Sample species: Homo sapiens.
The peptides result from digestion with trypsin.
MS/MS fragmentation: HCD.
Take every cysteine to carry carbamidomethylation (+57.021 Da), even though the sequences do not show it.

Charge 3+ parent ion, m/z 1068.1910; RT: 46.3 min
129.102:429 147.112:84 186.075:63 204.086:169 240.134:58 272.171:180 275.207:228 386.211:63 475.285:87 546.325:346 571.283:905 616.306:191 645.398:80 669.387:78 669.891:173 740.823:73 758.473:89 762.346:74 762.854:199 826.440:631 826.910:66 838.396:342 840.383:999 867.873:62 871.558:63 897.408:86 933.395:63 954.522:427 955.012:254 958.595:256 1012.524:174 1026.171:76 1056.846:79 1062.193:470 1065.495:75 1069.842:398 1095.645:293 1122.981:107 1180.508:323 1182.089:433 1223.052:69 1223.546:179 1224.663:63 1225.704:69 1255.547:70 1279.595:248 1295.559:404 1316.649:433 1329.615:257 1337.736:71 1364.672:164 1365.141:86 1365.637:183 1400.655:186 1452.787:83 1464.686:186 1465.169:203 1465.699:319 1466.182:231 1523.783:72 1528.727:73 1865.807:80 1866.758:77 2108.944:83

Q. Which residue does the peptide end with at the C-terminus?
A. Lysine (K)

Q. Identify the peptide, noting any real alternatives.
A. LREGDGPDGPADDGAGAQADLEHSLLVAAEKK (0.99)

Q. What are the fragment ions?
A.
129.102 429 y1-18
147.112 84 y1
186.075 63 ?
204.086 169 ?
240.134 58 ?
272.171 180 ?
275.207 228 y2
386.211 63 ?
475.285 87 y4
546.325 346 y5
571.283 905 b5
616.306 191 ?
645.398 80 y6
669.387 78 y12^2
669.891 173 ?
740.823 73 b16^2
758.473 89 y7
762.346 74 ?
762.854 199 ?
826.440 631 y15^2
826.910 66 ?
838.396 342 ?
840.383 999 b8
867.873 62 ?
871.558 63 y8
897.408 86 b9
933.395 63 b20^2
954.522 427 y19^2
955.012 254 ?
958.595 256 y9
1012.524 174 ?
1026.171 76 ?
1056.846 79 ?
1062.193 470 prec-18^3
1065.495 75 b11
1069.842 398 ?
1095.645 293 y10
1122.981 107 b23^2
1180.508 323 b12
1182.089 433 y24^2
1223.052 69 b25^2
1223.546 179 b25^2 iso1
1224.663 63 ?
1225.704 69 ?
1255.547 70 ?
1279.595 248 b26^2
1295.559 404 b13
1316.649 433 y27^2
1329.615 257 ?
1337.736 71 ?
1364.672 164 ?
1365.141 86 y28-18^2
1365.637 183 y28-17^2
1400.655 186 ?
1452.787 83 y13
1464.686 186 b30^2
1465.169 203 ?
1465.699 319 ?
1466.182 231 ?
1523.783 72 ?
1528.727 73 b31^2
1865.807 80 b20
1866.758 77 ?
2108.944 83 ?

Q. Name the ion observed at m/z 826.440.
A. The identity of the m/z 826.440 peak is y15^2: the last 15 residues (QADLEHSLLVAAEKK), charge 2+.

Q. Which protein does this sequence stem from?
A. Pro-opiomelanocortin (POMC, P01189), residues 185 to 216.

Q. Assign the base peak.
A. m/z 840.383 is assigned as b8, that is, the first 8 residues (LREGDGPD), charge 1+.